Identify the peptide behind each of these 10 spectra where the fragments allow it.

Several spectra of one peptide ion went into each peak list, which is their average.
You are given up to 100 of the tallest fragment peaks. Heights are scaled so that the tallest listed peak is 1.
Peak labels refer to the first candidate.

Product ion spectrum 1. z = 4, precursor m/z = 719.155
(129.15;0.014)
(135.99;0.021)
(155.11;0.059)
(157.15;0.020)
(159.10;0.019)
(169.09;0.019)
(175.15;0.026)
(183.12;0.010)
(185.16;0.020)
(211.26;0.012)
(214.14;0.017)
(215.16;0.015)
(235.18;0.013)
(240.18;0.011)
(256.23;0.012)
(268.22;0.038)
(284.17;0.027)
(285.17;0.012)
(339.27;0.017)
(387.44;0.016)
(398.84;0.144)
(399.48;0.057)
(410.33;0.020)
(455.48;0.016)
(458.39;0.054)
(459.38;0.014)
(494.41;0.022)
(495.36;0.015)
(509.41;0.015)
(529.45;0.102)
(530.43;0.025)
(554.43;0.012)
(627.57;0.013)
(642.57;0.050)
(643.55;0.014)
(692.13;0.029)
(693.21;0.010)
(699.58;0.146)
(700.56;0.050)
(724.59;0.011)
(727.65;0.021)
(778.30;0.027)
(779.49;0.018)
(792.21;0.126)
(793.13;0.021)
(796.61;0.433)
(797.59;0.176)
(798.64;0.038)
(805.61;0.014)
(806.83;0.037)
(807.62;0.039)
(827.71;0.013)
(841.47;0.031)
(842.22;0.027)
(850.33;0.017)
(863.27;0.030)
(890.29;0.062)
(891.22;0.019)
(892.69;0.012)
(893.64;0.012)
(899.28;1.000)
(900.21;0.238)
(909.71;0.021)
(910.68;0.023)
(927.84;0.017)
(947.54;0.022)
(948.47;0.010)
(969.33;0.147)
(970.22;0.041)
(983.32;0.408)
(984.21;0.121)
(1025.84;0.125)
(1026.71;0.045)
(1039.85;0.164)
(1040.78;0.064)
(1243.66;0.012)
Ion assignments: y1 = 175.15, y8 2+ = 398.84, y4 = 458.39, y4 M+1 = 459.38, y5 = 529.45, y5 M+1 = 530.43, y6 = 642.57, y6 M+1 = 643.55, y7 = 699.58, y7 M+1 = 700.56, b14 2+ = 727.65, b15 2+ = 792.21, y8 = 796.61, y8 M+1 = 797.59, b16 2+ = 841.47, b17 2+ = 899.28, y9 = 909.71, b18 2+ = 947.54, b19 2+ = 983.32, b20 2+ = 1039.85
Best candidate: ALAAARPFLRGEEAEVDPALPGLAAVLR
Reliability: firm
PTMs: none; Calculated monoisotopic mass: 2872.5923 Da; Backbone bonds with an ion: 12 of 27

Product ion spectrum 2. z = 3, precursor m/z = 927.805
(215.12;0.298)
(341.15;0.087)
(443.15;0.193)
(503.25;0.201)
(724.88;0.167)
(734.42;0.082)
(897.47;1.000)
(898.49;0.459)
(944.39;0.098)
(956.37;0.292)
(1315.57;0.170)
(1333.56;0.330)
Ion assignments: a2 = 215.12, b4-H2O = 443.15, y4 = 503.25, y13 2+ = 724.88, y8 = 897.47, y8 M+1 = 898.49, b11-H2O = 1315.57, b11 = 1333.56
Best candidate: EIM[Oxidation]AEPDRFVEPDPELPLALLDQK
Reliability: tentative

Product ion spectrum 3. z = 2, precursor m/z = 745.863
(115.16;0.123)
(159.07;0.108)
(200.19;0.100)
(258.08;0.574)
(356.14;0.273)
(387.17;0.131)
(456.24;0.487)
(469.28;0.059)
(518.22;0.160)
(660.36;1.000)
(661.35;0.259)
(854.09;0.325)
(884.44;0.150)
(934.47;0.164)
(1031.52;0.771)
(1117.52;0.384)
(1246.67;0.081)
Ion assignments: b3-H2O = 356.14, y7 2+ = 387.17, y4 = 456.24, y6 = 660.36, y6 M+1 = 661.35, y10 = 1117.52, y11 = 1246.67
Best candidate: EDESPC[Carbamidomethyl]IFGPIVK
Reliability: good
PTMs: carbamidomethylation on C6; Calculated monoisotopic mass: 1489.7123 Da; Backbone bonds with an ion: 5 of 12

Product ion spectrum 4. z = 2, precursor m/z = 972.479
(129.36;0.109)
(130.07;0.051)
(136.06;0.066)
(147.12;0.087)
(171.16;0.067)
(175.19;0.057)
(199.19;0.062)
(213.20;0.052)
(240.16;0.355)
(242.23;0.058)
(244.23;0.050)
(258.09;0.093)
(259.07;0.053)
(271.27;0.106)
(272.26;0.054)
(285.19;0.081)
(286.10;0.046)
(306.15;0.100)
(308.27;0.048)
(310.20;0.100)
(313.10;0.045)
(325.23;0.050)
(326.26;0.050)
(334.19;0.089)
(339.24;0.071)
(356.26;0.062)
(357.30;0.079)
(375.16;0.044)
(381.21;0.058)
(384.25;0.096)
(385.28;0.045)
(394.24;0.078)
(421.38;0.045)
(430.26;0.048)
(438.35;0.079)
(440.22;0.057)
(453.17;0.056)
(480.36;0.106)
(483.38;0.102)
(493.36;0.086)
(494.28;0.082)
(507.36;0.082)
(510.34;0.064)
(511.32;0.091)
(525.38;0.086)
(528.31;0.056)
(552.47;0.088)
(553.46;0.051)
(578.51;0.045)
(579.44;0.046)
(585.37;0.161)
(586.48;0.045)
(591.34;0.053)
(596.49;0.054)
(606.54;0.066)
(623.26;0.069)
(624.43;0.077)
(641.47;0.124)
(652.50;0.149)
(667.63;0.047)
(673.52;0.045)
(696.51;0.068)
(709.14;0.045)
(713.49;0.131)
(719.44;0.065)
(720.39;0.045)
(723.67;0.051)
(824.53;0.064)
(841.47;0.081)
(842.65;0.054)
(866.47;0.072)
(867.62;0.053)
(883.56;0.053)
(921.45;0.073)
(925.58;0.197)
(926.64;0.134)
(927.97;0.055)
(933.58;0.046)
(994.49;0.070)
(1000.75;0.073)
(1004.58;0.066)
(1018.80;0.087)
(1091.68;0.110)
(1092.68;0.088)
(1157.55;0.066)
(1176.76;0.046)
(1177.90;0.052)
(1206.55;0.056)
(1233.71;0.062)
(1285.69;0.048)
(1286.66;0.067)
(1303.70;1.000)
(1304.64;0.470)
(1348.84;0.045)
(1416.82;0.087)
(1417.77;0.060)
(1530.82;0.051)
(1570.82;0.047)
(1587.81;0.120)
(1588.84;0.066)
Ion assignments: y1-NH3 = 130.07, Imm-Y = 136.06, y1 = 147.12, b3-H2O = 240.16, b3 = 258.09, y2 = 310.20, b4-H2O = 339.24, b4 = 357.30, y3-NH3 = 421.38, y3 = 438.35, b6-H2O = 510.34, b6-NH3 = 511.32, b6 = 528.31, y4 = 585.37, y4 M+1 = 586.48, b7-NH3 = 624.43, b7 = 641.47, y10 2+ = 652.50, y5-NH3 = 696.51, y5 = 713.49, y6-NH3 = 824.53, y6 = 841.47, y6 M+1 = 842.65, y7 = 1004.58, y8 = 1091.68, y8 M+1 = 1092.68, y9 = 1206.55, y10-H2O = 1285.69, y10-NH3 = 1286.66, y10 = 1303.70, y10 M+1 = 1304.64, y11 = 1416.82, y11 M+1 = 1417.77, y12 = 1530.82, y13-NH3 = 1570.82, y13 = 1587.81, y13 M+1 = 1588.84
Best candidate: ASVVGNLPDSYQQFQYK
Reliability: firm
PTMs: none; Calculated monoisotopic mass: 1942.9425 Da; Backbone bonds with an ion: 14 of 16

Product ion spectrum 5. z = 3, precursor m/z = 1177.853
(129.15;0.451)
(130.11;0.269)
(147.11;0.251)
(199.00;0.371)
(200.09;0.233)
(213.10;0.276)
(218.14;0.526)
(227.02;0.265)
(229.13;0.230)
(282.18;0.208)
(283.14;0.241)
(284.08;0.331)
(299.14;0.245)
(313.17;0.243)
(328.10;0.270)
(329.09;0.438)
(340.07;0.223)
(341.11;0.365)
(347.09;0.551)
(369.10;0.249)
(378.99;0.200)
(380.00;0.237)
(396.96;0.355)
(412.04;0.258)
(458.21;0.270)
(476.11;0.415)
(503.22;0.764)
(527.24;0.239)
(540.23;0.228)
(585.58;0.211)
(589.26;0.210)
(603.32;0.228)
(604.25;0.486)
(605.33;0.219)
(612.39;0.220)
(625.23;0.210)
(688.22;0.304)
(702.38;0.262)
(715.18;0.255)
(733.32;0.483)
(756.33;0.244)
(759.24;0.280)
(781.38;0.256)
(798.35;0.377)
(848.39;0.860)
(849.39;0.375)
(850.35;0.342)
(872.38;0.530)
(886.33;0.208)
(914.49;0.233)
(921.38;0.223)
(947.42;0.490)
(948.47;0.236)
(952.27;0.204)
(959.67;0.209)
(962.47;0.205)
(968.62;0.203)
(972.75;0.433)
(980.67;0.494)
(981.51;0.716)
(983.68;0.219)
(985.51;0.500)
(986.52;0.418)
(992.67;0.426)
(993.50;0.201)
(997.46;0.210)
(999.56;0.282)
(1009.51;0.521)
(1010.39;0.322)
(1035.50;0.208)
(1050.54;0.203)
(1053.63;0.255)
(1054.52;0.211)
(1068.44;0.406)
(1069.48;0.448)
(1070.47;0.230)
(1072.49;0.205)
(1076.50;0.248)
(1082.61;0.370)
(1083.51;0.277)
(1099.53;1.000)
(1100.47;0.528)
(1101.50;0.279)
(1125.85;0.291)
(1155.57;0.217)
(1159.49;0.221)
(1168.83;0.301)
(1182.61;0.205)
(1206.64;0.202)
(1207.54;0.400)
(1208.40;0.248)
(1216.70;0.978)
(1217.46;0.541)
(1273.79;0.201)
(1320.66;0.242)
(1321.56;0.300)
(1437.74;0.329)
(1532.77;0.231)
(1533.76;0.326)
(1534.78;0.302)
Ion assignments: y1-H2O = 129.15, y1 = 147.11, y2 = 218.14, b3 = 284.08, y3 = 347.09, y5 = 503.22, y11 2+ = 603.32, y6 = 604.25, y6 M+1 = 605.33, b6 = 612.39, y7 = 733.32, b7 = 759.24, y8 = 848.39, y8 M+1 = 849.39, b8 = 872.38, y9 = 947.42, y9 M+1 = 948.47, y18 2+ = 981.51, b9 = 985.51, y20 2+ = 1053.63, y10 = 1076.50, b10 = 1099.53, b10 M+1 = 1100.47, y22-H2O 2+ = 1159.49, y22 2+ = 1168.83, y12 = 1320.66, y25-H2O 2+ = 1321.56
Best candidate: APDLSQM[Oxidation]ILNPETSGPGQEDN[Deamidated]DEEVDETGVEAK
Reliability: tentative
Also possible: APDLSQM[Oxidation]ILN[Deamidated]PETSGPGQEDNDEEVDETGVEAK [speculative]; APDLSQM[Oxidation]ILNPETSGPGQ[Deamidated]EDNDEEVDETGVEAK [speculative]

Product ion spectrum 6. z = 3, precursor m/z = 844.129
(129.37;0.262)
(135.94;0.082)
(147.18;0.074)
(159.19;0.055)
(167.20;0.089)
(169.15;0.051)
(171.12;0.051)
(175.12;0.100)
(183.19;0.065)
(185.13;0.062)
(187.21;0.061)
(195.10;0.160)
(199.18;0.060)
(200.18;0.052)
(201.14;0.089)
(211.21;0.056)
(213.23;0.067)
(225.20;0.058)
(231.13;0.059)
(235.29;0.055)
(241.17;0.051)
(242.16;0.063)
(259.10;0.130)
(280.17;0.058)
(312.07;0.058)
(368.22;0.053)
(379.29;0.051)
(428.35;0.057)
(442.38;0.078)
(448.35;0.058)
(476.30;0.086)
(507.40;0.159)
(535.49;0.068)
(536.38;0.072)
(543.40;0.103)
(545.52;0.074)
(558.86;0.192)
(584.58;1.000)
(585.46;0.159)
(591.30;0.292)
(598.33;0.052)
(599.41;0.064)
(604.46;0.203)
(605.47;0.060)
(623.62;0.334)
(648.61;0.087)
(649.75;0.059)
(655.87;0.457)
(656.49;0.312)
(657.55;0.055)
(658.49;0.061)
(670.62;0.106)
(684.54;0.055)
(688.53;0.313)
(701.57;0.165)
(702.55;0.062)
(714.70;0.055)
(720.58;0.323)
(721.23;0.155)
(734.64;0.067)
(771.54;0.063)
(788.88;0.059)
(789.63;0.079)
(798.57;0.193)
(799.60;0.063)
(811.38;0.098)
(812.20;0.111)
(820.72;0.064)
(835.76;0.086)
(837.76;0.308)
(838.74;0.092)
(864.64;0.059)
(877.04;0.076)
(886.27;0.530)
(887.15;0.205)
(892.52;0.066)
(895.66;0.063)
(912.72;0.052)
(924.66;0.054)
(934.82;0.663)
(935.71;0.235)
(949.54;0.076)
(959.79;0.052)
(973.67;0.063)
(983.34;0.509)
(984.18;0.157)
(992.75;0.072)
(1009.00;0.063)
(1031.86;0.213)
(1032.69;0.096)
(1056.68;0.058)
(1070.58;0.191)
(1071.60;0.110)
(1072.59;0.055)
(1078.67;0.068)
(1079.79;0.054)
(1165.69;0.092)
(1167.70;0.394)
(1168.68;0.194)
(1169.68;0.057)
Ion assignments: y1 = 175.12, a2 = 231.13, b2-H2O = 241.17, b2 = 259.10, y4 = 442.38, y5 = 543.40, y16 3+ = 558.86, y11 2+ = 584.58, y17 3+ = 591.30, y18 3+ = 623.62, y12 2+ = 648.61, y19 3+ = 655.87, y6 = 656.49, y6 M+1 = 657.55, y20 3+ = 688.53, y21 3+ = 720.58, y7 = 771.54, y16 2+ = 837.76, y17 2+ = 886.27, y18 2+ = 934.82, y9 = 973.67, y19 2+ = 983.34, y20 2+ = 1031.86, y10 = 1070.58, y10 M+1 = 1071.60, y11 = 1167.70, y11 M+1 = 1168.68
Best candidate: EELPPPPPPPLAKPPMADLTPLGR
Reliability: firm
PTMs: none; Calculated monoisotopic mass: 2529.3665 Da; Backbone bonds with an ion: 16 of 23

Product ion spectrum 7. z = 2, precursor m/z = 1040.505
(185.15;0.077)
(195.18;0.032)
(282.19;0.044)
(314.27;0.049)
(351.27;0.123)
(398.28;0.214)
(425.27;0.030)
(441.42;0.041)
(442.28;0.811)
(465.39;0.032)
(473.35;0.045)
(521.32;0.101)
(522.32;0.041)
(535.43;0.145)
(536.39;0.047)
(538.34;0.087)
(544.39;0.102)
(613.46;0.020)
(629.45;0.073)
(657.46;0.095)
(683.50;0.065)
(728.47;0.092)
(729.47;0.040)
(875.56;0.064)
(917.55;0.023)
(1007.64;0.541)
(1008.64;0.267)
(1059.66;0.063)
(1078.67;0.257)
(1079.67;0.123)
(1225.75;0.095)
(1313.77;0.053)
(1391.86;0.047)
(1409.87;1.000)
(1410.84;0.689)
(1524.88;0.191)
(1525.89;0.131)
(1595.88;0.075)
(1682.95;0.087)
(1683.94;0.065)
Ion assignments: y3 = 351.27, b4 = 398.28, y5 = 535.43, y5 M+1 = 536.39, b6-H2O = 538.34, y11 2+ = 613.46, y9 = 1007.64, y9 M+1 = 1008.64, y10 = 1078.67, y10 M+1 = 1079.67, y11 = 1225.75, y13-H2O = 1391.86, y13 = 1409.87, y13 M+1 = 1410.84, y14 = 1524.88, y14 M+1 = 1525.89, y15 = 1595.88, y16 = 1682.95, y16 M+1 = 1683.94
Best candidate: DNPASADPSFAPEVFALGFK
Reliability: good
PTMs: none; Calculated monoisotopic mass: 2078.9949 Da; Backbone bonds with an ion: 9 of 19

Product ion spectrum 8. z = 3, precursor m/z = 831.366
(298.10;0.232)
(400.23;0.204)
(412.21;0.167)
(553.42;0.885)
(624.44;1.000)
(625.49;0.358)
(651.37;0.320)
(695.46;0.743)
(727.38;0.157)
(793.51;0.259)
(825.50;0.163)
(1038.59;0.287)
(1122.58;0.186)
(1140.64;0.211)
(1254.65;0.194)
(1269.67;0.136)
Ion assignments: b5 = 412.21, y5-H3PO4 = 553.42, y6-H3PO4 = 624.44, y6-H3PO4 M+1 = 625.49, y5 = 651.37, y7-H3PO4 = 695.46, y7 = 793.51, precursor-H2O 3+ = 825.50, b12-H2O = 1122.58, b12 = 1140.64, y12-H3PO4 = 1254.65, b13 = 1269.67
Best candidate: AATPAQGEDEGIEDGEEAAVLS[Phospho]PR
Reliability: good
PTMs: phosphorylation on S22; Calculated monoisotopic mass: 2491.0752 Da; Backbone bonds with an ion: 5 of 23

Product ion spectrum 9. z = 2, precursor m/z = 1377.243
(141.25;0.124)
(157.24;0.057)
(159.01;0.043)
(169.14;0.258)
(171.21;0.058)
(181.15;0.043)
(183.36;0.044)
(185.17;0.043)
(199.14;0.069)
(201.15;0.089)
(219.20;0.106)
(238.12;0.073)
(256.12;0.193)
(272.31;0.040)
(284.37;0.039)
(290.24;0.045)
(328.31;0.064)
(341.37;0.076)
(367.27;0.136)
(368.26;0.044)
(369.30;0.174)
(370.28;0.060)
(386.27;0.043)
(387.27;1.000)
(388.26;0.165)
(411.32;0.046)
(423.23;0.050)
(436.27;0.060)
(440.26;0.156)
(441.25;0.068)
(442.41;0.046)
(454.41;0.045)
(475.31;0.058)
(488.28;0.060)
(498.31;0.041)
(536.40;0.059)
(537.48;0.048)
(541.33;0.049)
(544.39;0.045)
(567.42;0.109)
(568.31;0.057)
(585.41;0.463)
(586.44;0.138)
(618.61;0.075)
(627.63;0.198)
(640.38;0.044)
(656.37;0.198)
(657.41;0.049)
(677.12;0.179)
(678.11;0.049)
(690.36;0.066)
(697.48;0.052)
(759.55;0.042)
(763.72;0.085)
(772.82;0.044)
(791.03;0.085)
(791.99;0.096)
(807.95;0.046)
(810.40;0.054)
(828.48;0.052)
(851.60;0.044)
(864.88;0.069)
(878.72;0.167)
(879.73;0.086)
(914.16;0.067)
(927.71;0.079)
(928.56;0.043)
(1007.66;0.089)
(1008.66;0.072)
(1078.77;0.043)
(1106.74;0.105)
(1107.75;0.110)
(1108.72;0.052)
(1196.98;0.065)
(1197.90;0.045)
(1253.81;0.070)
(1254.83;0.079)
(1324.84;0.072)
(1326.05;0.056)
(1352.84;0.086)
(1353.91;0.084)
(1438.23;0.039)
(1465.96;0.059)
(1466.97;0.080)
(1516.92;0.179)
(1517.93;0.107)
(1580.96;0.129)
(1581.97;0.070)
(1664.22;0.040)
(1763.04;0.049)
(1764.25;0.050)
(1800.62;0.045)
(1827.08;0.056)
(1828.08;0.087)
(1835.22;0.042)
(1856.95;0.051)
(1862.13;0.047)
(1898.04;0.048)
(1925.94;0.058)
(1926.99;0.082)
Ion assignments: a2 = 157.24, b2 = 185.17, y2-H2O = 201.15, y2 = 219.20, y3-H2O = 272.31, b3 = 284.37, y3 = 290.24, y4-H2O = 369.30, y4 = 387.27, y4 M+1 = 388.26, b4 = 440.26, y5 = 488.28, y6-H2O = 567.42, y6 = 585.41, y6 M+1 = 586.44, y7 = 656.37, y7 M+1 = 657.41, b7 = 763.72, b14 2+ = 791.03, y9-H2O = 810.40, y9 = 828.48, b8 = 878.72, b8 M+1 = 879.73, b9 = 1007.66, a10 = 1078.77, b10 = 1106.74, b11 = 1253.81, a12 = 1324.84, b12 = 1352.84, b12 M+1 = 1353.91, b13 = 1465.96, b14 = 1580.96, b14 M+1 = 1581.97, b16 = 1827.08
Best candidate: ALVRPLLDEVM[Oxidation]VLDFVVGDAPTPASL
Reliability: firm
PTMs: oxidation on M11; Calculated monoisotopic mass: 2752.4721 Da; Backbone bonds with an ion: 19 of 25

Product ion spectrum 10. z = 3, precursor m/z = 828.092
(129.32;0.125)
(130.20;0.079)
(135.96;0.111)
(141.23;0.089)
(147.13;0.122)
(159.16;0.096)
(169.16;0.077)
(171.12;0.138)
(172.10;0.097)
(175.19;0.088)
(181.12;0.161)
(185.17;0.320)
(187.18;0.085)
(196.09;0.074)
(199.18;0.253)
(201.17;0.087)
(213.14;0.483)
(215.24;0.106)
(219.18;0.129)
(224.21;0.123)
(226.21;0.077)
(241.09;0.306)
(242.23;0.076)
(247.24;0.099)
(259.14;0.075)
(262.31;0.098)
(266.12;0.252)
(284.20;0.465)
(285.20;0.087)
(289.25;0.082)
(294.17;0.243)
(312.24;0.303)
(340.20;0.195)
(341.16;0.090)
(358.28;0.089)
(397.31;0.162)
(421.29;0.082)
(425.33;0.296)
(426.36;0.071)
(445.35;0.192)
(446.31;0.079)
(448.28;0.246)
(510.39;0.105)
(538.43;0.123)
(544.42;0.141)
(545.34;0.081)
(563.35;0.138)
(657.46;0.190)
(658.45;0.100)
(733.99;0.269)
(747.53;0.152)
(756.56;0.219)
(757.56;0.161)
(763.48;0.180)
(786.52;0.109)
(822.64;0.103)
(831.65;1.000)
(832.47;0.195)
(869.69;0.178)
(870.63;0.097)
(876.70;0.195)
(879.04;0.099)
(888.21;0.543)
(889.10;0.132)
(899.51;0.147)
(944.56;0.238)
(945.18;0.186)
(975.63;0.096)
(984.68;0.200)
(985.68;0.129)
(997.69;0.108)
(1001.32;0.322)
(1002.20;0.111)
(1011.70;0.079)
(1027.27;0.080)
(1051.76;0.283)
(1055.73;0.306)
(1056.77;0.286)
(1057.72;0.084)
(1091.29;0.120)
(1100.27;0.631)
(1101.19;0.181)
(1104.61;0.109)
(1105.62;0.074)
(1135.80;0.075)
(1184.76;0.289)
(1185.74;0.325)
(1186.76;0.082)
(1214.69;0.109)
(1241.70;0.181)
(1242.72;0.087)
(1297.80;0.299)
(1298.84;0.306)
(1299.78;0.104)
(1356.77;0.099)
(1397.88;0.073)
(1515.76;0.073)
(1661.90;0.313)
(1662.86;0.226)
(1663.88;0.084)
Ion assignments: y1 = 147.13, Imm-W = 159.16, a2 = 185.17, b2-NH3 = 196.09, b2 = 213.14, y2 = 262.31, b3-H2O = 266.12, b3 = 284.20, y3 = 448.28, y4 = 563.35, y19 3+ = 733.99, y12 2+ = 747.53, y6 = 763.48, y14 2+ = 831.65, y7 = 876.70, y15 2+ = 888.21, y16 2+ = 944.56, y8 = 975.63, y17 2+ = 1001.32, y18 2+ = 1051.76, y19 2+ = 1100.27, y9 = 1104.61, y9 M+1 = 1105.62, y20 2+ = 1135.80, y10 or b12 = 1241.70, y11 = 1356.77, y14 = 1661.90, y14 M+1 = 1662.86
Best candidate: DPAPTLILPAHDHEVLSLDWDK
Reliability: firm
PTMs: none; Calculated monoisotopic mass: 2481.2540 Da; Backbone bonds with an ion: 17 of 21

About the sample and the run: The sample under study is from Zea mays. Fragmented by HCD. Fragment tolerance: 0.5 m/z.